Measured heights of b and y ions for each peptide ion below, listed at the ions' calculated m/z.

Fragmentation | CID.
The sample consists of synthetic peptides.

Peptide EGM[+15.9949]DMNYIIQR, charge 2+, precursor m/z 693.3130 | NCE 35
303.178 437 y2
334.107 28 b3
416.262 999 y3
449.134 8 b4
469.250 11 y7²⁺
526.763 2 y8²⁺
529.346 592 y4
580.174 147 b5
600.281 83 y9²⁺
628.792 88 y10²⁺
692.409 1 y5
806.452 550 y6
857.280 51 b7
937.492 136 y7
970.365 108 b8
1052.519 175 y8
1083.448 81 b9
1211.507 53 b10
1256.576 6 y10

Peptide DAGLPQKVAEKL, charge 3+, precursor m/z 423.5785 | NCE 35
132.102 8 y1
187.071 142 b2
195.123 1 y3²⁺
230.642 7 y4²⁺
244.093 65 b3
260.197 8 y2
280.176 7 y5²⁺
344.224 24 y6²⁺
355.695 15 b7²⁺
357.177 104 b4
389.239 38 y3
405.229 67 b8²⁺
408.253 9 y7²⁺
440.748 15 b9²⁺
454.230 2 b5
456.779 902 y8²⁺
460.277 82 y4
513.321 55 y9²⁺
541.832 999 y10²⁺
559.345 22 y5
569.317 25 b11²⁺
577.351 24 y11²⁺
582.288 39 b6
687.440 3 y6
710.383 17 b7
809.452 3 b8
815.499 1 y7
880.489 1 b9
912.551 2 y8
1009.531 1 b10

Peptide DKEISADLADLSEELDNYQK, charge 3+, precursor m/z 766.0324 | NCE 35
244.129 60 b2
275.171 58 y2
287.148 11 b5²⁺
334.156 5 y5²⁺
373.172 40 b3
380.180 7 b7²⁺
436.722 19 b8²⁺
438.235 189 y3
455.219 14 y7²⁺
472.240 46 b9²⁺
486.256 146 b4
519.741 48 y8²⁺
529.754 73 b10²⁺
552.278 324 y4
563.257 81 y9²⁺
573.288 120 b5
586.296 146 b11²⁺
619.799 76 y10²⁺
629.812 129 b12²⁺
644.325 114 b6
667.305 763 y5
677.312 60 y11²⁺
694.333 164 b13²⁺
758.854 46 b14²⁺
759.352 46 b7
780.389 454 y6
815.396 325 b15²⁺
862.405 47 y15²⁺
872.436 303 b8
872.910 303 b16²⁺
905.921 82 y16²⁺
909.431 398 y7
929.931 298 b17²⁺
943.473 135 b9
962.463 49 y17²⁺
1011.463 330 b18²⁺
1038.474 184 y8
1058.500 293 b10
1075.492 999 b19²⁺
1125.506 263 y9
1171.584 166 b11
1238.590 35 y10
1258.616 68 b12
1353.617 36 y11
1387.659 37 b13
1424.654 3 y12
1516.701 27 b14
1537.738 2 y13
1629.785 5 b15

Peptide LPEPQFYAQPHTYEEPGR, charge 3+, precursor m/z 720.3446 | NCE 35
211.144 44 b2
294.143 17 y5²⁺
329.193 272 y3
340.187 246 b3
375.674 24 y6²⁺
426.198 26 y7²⁺
437.239 17 b4
458.236 184 y4
494.728 32 y8²⁺
543.254 513 y9²⁺
565.298 51 b5
587.278 317 y5
607.283 999 y10²⁺
642.802 286 y11²⁺
654.822 209 b11²⁺
705.346 277 b12²⁺
712.366 777 b6
724.334 64 y12²⁺
750.342 241 y6
786.878 77 b13²⁺
797.868 448 y13²⁺
851.389 617 y7
851.399 617 b14²⁺
861.897 158 y14²⁺
875.430 108 b7
915.920 240 b15²⁺
946.467 128 b8
974.945 221 y16²⁺
988.448 100 y8
992.957 36 b17²⁺
1023.471 58 y17²⁺
1074.526 283 b9
1085.501 378 y9
1171.578 24 b10
1213.560 24 y10
1284.597 36 y11
1447.660 61 y12
1594.729 8 y13

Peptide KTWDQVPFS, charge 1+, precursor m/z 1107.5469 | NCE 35
350.171 22 y3
416.229 9 b3
449.239 6 y4
531.256 122 b4
577.298 17 y5
659.315 29 b5
692.325 2 y6
758.383 999 b6
855.436 23 b7
878.404 7 y7
979.452 4 y8
1002.504 138 b8

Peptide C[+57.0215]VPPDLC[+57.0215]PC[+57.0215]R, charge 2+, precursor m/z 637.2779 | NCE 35
260.106 51 b2
335.150 5 y2
353.162 6 y5²⁺
357.159 16 b3
432.202 16 y3
454.212 27 b4
459.202 8 y7²⁺
507.728 999 y8²⁺
557.263 9 y9²⁺
569.239 87 b5
592.233 20 y4
682.323 8 b6
705.317 11 y5
820.344 5 y6
842.354 15 b7
917.397 14 y7
1014.450 195 y8
1099.437 5 b9
1113.518 1 y9

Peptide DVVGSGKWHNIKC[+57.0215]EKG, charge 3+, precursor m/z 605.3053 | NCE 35
204.134 16 y2
215.103 112 b2
247.107 5 y4²⁺
311.155 5 y5²⁺
314.171 26 b3
322.174 4 b7²⁺
333.177 10 y3
371.193 22 b4
415.214 16 b8²⁺
424.718 29 y7²⁺
458.225 30 b5
483.743 90 b9²⁺
493.208 74 y4
493.248 74 y8²⁺
515.246 51 b6
540.765 114 b10²⁺
586.287 148 y9²⁺
621.302 72 y5
643.341 18 b7
650.335 22 y10²⁺
661.354 16 b12²⁺
678.846 132 y11²⁺
722.362 171 y12²⁺
734.387 33 y6
750.872 999 y13²⁺
800.407 979 y14²⁺
805.891 36 b14²⁺
829.420 13 b8
848.429 27 y7
966.479 29 b9
985.488 10 y8
1080.522 2 b10
1171.568 13 y9

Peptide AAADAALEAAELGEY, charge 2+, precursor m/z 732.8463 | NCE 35
214.119 14 b3
311.124 68 y2
329.146 67 b4
368.145 249 y3
400.183 81 b5
471.220 264 b6
481.229 425 y4
584.304 684 b7
610.272 489 y5
681.309 486 y6
713.346 999 b8
752.346 968 y7
784.384 553 b9
855.421 618 b10
881.389 737 y8
984.463 763 b11
994.473 373 y9
1065.510 147 y10
1097.547 888 b12
1136.547 77 y11
1154.569 219 b13
1251.574 95 y12
1283.611 854 b14
1322.611 2 y13

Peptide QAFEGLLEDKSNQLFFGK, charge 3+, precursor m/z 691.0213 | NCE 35
200.103 12 b2
204.134 31 y2
347.171 32 b3
351.203 165 y3
370.211 26 y6²⁺
427.232 19 y7²⁺
470.748 33 y8²⁺
476.214 14 b4
498.271 261 y4
533.235 4 b5
534.795 164 y9²⁺
566.288 16 b10²⁺
592.309 473 y10²⁺
611.355 230 y5
646.320 12 b6
656.830 535 y11²⁺
666.825 38 b12²⁺
713.372 751 y12²⁺
739.414 114 y6
759.404 21 b7
769.914 238 y13²⁺
787.396 10 b14²⁺
798.425 999 y14²⁺
853.457 176 y7
860.931 13 b15²⁺
862.946 344 y15²⁺
888.446 14 b8
934.465 18 b16²⁺
936.481 876 y16²⁺
940.489 184 y8
962.976 31 b17²⁺
971.999 25 y17²⁺
1003.473 11 b9
1068.584 18 y9
1131.568 7 b10
1183.611 34 y10
1218.600 5 b11
1312.653 4 y11
1425.737 1 y12
1538.821 1 y13

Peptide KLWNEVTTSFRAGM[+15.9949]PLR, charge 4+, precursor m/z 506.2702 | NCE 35
175.119 11 y1
193.132 1 y3²⁺
242.186 3 b2
288.203 10 y2
295.160 1 y5²⁺
330.679 1 y6²⁺
336.179 13 b5²⁺
350.855 7 y9³⁺
384.538 23 y10³⁺
385.256 26 y3
385.713 55 b6²⁺
408.729 6 y7²⁺
418.220 53 y11³⁺
428.266 18 b3
436.237 51 b7²⁺
451.243 17 y12³⁺
478.589 16 b12³⁺
482.263 84 y8²⁺
494.257 48 y13³⁺
497.597 999 b13³⁺
525.779 73 y9²⁺
530.277 19 b9²⁺
532.272 10 y14³⁺
532.291 10 y4
542.309 11 b4
546.608 16 b14³⁺
576.303 93 y10²⁺
589.313 13 y5
603.811 14 b10²⁺
616.654 9 b16³⁺
626.827 139 y11²⁺
660.350 9 y6
671.351 58 b5
676.361 19 y12²⁺
717.380 2 b12²⁺
745.891 5 b13²⁺
770.420 24 b6
816.451 3 y7
819.409 1 b14²⁺
871.467 8 b7
924.477 1 b16²⁺
947.486 1 y16²⁺
963.519 1 y8
972.515 1 b8

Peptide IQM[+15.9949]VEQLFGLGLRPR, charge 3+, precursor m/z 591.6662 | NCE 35
175.119 27 y1
242.150 429 b2
271.182 17 y4²⁺
272.172 30 y2
299.693 22 y5²⁺
356.235 14 y6²⁺
384.746 115 y7²⁺
389.185 191 b3
428.273 14 y3
458.280 197 y8²⁺
488.254 92 b4
514.822 185 y9²⁺
541.357 13 y4
578.851 375 y10²⁺
598.378 14 y5
617.296 28 b5
643.372 646 y11²⁺
692.907 999 y12²⁺
711.462 21 y6
745.355 39 b6
751.413 66 b13²⁺
799.940 43 b14²⁺
830.454 573 y14²⁺
858.439 22 b7
915.552 7 y8
1005.507 12 b8
1028.636 2 y9
1062.529 2 b9
1156.695 2 y10
1175.613 3 b10

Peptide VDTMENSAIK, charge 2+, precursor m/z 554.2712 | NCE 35
215.103 239 b2
260.197 68 y2
316.150 150 b3
331.179 47 y6²⁺
331.234 47 y3
396.700 19 y7²⁺
418.266 84 y4
447.191 479 b4
447.223 479 y8²⁺
504.737 75 y9²⁺
532.309 335 y5
576.233 97 b5
661.352 760 y6
690.276 36 b6
777.308 41 b7
792.392 355 y7
848.345 62 b8
893.440 999 y8
961.430 214 b9
1008.467 131 y9

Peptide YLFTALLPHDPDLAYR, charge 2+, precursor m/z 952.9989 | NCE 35
277.155 3 b2
338.182 2 y2
409.219 7 y3
424.223 3 b3
493.738 8 y8²⁺
522.303 89 y4
525.271 6 b4
542.265 16 y9²⁺
586.311 3 b10²⁺
596.308 28 b5
598.807 6 y10²⁺
637.330 4 y5
655.349 8 y11²⁺
690.867 16 y12²⁺
692.351 16 b12²⁺
709.392 114 b6
734.383 275 y6
741.391 20 y13²⁺
784.411 2 b14²⁺
814.925 24 y14²⁺
822.476 104 b7
849.410 40 y7
871.467 13 y15²⁺
919.529 11 b8
986.469 28 y8
1056.588 26 b9
1083.522 999 y9
1171.615 131 b10
1196.606 160 y10
1268.667 3 b11
1309.690 82 y11
1380.727 30 y12
1383.694 54 b12
1481.775 10 y13
1496.778 5 b13
1567.816 7 b14
1628.843 5 y14
1730.879 13 b15
1741.927 2 y15

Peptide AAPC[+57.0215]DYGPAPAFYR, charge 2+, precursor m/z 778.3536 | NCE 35
338.182 10 y2
400.165 2 b4
485.251 19 y3
515.192 9 b5
556.288 1 y4
653.341 61 y5
658.790 1 y11²⁺
678.255 45 b6
707.316 999 y12²⁺
724.378 2 y6
735.277 36 b7
742.835 6 y13²⁺
821.430 54 y7
832.329 1 b8
878.452 74 y8
903.367 35 b9
1000.419 2 b10
1041.515 35 y9
1071.456 16 b11
1156.542 11 y10
1218.525 8 b12
1316.573 3 y11
1381.588 7 b13
1413.626 6 y12